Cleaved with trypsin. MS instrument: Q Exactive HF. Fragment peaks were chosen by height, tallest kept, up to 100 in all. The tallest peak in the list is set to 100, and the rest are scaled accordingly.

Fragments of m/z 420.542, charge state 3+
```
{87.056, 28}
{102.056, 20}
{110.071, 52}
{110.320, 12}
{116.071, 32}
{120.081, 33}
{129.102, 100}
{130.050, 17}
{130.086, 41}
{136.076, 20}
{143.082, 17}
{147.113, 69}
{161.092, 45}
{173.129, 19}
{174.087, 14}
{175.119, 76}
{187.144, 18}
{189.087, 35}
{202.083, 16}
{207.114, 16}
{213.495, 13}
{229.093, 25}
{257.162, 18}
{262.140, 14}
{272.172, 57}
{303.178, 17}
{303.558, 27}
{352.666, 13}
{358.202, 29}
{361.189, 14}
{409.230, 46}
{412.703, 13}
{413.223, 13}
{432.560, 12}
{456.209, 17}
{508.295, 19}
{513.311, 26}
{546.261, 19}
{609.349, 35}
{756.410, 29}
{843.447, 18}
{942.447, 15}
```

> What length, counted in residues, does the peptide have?
Its length is 11 residues.

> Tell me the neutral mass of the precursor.
Evaluating 3 × (m/z − 1.00728) gives 1258.604 Da.

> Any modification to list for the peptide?
None.

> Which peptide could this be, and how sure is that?
TSNNSFTVHPR
Assignment confidence: 99%

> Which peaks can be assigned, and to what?
175.119 y1
272.172 y2
110.071 Imm-H
409.230 y3
161.092 a2
609.349 y5
189.087 b2
120.081 Imm-F
756.410 y6
87.056 Imm-N
508.295 y4
843.447 y7
413.223 y7-H2O^2+